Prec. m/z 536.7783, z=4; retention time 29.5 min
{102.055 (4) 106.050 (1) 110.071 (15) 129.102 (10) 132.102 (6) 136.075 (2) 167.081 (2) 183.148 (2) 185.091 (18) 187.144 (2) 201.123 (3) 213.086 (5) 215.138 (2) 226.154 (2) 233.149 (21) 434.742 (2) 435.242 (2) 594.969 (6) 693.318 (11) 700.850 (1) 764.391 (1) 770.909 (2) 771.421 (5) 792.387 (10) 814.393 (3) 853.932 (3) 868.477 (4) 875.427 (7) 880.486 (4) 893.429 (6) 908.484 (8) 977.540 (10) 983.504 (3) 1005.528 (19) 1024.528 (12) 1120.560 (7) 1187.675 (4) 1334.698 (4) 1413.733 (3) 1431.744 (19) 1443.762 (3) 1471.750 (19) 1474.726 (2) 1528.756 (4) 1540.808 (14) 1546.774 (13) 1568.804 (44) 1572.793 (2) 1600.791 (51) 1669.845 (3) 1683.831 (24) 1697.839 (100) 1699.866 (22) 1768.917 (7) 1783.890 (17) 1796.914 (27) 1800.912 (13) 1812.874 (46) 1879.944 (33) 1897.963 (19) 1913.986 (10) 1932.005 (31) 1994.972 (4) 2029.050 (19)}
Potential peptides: {"DPPKAHVTHHPISEHEVTL": 0.99}
Precursor error: +1.4 ppm; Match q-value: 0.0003; Neutral mass: 2143.084 Da; Order taken from the database: P3-K4, A5-H9, P11-I12, S13-E14
Peak labels:
m/z 132.102: y1
m/z 233.149: y2
m/z 814.393: y7
m/z 1024.528: y9
m/z 853.932: y15++
m/z 1932.005: y17
m/z 2029.050: y18
m/z 213.086: b2
m/z 983.504: b9
m/z 1120.560: b10
m/z 1546.774: b14
m/z 1683.831: b15
m/z 1812.874: b16
m/z 215.138: y2-H2O
m/z 1913.986: y17-H2O
m/z 700.850: b13-NH3++
m/z 1528.756: b14-H2O
m/z 1994.972: b18-H2O
m/z 185.091: a2
m/z 693.318: int(PISEHE)
m/z 102.055: imm. E
m/z 110.071: imm. H

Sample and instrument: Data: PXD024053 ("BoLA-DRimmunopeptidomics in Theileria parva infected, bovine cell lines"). Source organism: Bos taurus. Digestion: none; peptides measured without protease treatment.